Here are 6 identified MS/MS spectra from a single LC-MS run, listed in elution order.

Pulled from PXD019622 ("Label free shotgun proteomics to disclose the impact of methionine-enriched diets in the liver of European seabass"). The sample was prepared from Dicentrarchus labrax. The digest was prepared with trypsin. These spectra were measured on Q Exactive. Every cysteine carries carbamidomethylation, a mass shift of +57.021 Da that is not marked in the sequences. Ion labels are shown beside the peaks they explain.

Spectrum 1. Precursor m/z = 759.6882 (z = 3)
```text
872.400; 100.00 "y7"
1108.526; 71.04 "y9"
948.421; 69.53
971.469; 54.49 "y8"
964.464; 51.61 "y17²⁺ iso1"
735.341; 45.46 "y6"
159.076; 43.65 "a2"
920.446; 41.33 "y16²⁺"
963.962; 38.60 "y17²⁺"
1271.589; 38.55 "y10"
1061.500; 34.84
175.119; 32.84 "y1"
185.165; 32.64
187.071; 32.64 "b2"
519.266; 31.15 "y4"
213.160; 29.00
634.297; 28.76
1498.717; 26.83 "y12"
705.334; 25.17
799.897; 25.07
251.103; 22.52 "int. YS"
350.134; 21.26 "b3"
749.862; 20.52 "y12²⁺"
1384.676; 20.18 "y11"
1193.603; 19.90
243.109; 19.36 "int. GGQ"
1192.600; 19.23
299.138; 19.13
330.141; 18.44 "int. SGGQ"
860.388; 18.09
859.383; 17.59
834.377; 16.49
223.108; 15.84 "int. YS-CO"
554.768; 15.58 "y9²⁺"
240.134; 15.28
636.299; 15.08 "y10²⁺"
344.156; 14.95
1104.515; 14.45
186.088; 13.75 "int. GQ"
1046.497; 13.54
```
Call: DAYSGGQVNLYHVHSEGWTR with an M+1 precursor (very high, 99%)
Theoretical neutral mass: 2275.0406 Da

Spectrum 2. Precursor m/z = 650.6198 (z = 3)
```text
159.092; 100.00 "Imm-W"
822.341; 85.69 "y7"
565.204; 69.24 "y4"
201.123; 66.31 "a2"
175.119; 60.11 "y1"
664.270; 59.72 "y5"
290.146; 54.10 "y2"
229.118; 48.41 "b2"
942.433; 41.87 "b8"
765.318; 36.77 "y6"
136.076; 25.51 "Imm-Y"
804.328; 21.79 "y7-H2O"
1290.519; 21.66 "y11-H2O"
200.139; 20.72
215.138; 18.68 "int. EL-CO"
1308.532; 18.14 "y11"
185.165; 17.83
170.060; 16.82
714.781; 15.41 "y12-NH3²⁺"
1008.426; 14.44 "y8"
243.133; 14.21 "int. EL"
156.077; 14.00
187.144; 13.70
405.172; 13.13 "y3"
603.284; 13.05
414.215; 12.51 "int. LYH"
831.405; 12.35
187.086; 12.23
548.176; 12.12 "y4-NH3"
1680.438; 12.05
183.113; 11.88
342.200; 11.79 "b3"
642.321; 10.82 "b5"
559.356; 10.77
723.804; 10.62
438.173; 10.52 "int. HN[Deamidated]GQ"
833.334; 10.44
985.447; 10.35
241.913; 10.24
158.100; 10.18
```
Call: VELYHN[Deamidated]GQWGTVCDDR (high, 95%)
Theoretical neutral mass: 1948.8374 Da | Protein match: Soluble scavenger receptor cysteine-rich domain-containing protein SSC5D (LOC127367859, A0A8C4EB76)

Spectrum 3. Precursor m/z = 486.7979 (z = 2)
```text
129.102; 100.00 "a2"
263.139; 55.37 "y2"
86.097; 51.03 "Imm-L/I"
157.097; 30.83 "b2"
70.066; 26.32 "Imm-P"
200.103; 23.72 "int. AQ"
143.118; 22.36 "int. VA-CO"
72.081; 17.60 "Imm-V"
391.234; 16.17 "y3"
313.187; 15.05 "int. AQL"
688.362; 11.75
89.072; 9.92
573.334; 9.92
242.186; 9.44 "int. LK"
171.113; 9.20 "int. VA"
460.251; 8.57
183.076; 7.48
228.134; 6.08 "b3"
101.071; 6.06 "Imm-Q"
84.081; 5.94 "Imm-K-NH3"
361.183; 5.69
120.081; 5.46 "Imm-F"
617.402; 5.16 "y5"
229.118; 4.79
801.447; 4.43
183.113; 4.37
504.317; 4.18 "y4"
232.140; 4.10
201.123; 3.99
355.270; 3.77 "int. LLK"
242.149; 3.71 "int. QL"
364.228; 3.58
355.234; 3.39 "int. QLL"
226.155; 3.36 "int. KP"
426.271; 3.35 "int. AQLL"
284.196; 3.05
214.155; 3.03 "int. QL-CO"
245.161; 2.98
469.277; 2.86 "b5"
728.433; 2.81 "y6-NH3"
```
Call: GVAQLLKPF (very high, 99%)
Theoretical neutral mass: 971.5804 Da | Protein match: DEP domain-containing protein (zgc:152951, A0A8C4DD34)

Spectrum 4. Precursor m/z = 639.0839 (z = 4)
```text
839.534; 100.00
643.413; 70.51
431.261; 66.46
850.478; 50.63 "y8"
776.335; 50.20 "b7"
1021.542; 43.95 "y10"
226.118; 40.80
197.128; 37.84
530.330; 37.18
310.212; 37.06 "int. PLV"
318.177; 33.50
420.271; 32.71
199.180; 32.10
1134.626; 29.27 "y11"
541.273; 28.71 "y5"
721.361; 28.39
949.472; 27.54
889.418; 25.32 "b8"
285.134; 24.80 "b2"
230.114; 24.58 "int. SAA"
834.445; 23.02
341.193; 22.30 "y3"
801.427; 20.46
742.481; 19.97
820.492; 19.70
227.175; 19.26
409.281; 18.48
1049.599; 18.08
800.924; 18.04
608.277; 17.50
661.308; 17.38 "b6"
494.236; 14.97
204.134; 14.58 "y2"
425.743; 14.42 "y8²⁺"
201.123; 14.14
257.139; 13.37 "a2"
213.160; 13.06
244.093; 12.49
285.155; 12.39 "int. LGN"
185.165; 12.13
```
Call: HFATFGN[Deamidated]LSTSAAILGNPLVAEHGK (high, 90%)
Theoretical neutral mass: 2552.3023 Da | Protein match: Ba1 globin, like (hbba1, A0A8C4DPK7)

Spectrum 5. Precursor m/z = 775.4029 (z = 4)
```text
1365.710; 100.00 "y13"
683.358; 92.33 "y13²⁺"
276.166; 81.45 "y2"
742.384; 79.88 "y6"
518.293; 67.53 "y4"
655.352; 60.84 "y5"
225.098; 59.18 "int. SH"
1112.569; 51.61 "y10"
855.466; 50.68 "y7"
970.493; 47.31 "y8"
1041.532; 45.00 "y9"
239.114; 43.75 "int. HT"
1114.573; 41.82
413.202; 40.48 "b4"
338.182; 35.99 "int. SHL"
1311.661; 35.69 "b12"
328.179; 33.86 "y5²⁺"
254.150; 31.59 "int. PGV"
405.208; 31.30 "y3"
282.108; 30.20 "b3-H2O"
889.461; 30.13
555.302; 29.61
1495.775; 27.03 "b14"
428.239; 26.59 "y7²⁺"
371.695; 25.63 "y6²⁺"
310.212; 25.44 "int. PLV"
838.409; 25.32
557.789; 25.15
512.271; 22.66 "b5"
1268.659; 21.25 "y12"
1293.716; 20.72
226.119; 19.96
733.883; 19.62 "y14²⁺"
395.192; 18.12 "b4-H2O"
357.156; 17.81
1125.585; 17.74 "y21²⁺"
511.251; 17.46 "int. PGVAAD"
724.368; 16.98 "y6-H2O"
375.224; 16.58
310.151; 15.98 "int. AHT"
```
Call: N[Deamidated]SPLVSHLSLFDIAHTPGVAADLSHIETR (very high, 98%)
Theoretical neutral mass: 3097.5833 Da | Protein match: Malate dehydrogenase (A0A8C4I617)

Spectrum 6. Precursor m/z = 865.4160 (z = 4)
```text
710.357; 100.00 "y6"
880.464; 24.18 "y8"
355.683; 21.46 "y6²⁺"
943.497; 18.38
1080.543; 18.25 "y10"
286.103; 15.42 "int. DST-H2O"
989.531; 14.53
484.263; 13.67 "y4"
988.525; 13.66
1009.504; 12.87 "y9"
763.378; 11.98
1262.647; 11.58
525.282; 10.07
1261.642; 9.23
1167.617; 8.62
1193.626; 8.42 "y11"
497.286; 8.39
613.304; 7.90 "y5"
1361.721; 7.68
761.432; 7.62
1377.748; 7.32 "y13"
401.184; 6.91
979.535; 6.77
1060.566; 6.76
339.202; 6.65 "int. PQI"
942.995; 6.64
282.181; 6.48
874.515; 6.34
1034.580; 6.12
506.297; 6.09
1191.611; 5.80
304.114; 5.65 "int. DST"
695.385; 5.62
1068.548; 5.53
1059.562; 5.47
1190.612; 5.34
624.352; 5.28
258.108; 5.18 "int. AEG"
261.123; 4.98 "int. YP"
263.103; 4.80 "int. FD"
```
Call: SAFDSTMETMQYPQIHTIAIIAEGIPEAHTR (high, 90%)
Theoretical neutral mass: 3457.6646 Da